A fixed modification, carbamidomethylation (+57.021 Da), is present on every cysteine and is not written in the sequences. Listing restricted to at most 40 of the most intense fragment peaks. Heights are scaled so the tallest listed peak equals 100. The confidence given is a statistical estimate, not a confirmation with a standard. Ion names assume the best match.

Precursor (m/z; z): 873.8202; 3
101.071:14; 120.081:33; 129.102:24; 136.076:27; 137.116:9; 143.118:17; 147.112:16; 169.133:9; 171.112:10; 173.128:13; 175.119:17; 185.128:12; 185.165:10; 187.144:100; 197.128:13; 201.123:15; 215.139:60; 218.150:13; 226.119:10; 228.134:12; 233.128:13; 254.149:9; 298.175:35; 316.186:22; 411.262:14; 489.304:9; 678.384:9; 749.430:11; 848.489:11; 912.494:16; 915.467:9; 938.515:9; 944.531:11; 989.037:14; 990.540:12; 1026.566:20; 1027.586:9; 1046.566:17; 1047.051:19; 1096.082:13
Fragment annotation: 147.112 (y(1)+ +K), 938.515 (y(18)++), 989.037 (y(19)++ +T), 1096.082 (y(21)++ +VD), 215.139 (b(2)+ +TL), 316.186 (b(3)+ +T), 129.102 (y(1)-H2O+), 197.128 (b(2)-H2O+), 298.175 (b(3)-H2O+), 411.262 (b(4)-H2O+), 187.144 (a(2)+), 143.118 (internal GI-CO), 171.112 (internal GI), 228.134 (internal IN)
Putative peptide: TLTIVDTGIGM[Oxidation]TKADLINNLGTITK [fairly high, 90%]
PTMs: oxidation on M11
Chemical formula: C113H199N29O39S
Monoisotopic mass: 2618.4201 Da
Precursor mass error: +7.1 ppm
Explained intensity: 50%
Backbone bonds with an ion: 6 of 24
Observed mass: 2618.439 Da

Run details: organism=Homo sapiens. The proteins had been digested by trypsin. Tandem mass spectra were obtained by HCD.